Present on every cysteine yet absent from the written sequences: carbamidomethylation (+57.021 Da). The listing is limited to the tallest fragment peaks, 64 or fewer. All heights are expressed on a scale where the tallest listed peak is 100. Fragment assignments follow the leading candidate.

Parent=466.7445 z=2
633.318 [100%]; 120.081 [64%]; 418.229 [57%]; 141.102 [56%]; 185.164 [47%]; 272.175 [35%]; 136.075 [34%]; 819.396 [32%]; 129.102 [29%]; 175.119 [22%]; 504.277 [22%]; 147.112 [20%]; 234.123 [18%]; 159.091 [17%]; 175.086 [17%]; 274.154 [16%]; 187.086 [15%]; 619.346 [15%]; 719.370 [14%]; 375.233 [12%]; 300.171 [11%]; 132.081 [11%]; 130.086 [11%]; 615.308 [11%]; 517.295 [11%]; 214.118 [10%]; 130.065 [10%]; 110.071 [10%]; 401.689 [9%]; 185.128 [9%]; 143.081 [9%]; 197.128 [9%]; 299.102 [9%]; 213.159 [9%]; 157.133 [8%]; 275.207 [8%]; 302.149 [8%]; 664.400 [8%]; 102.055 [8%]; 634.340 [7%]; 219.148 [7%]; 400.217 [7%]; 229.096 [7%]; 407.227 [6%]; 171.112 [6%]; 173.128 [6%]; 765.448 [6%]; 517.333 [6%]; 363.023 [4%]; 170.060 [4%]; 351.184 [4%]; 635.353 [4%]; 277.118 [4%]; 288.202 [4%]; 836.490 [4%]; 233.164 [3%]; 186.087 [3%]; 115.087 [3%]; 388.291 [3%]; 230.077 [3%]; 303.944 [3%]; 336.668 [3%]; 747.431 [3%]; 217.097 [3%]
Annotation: immonium E = 102.055, immonium W = 159.091, y1 = 175.119, a2 = 272.175, y2 = 288.202, b2 = 300.171, y3 = 375.233, y6-NH3^2+ = 401.689, y4 = 504.277, y5-H2O = 615.308, y5 = 633.318, y6 = 819.396
Proposed peptide: LWEESLR - 99%
Modified residues: none
Theoretical neutral mass: 931.4763 Da
Error: -2.0 ppm
Backbone bonds with an ion: 6 of 6
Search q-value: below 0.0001
Measured neutral mass: 931.474 Da
Order not fixed by the main ion series: none

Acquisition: Sampled organism(s): Mus musculus. Experimental condition: material: brain lysate; extract: RNA pulldown eluate (biotin elution). enzyme=trypsin. MS instrument: Q Exactive HF.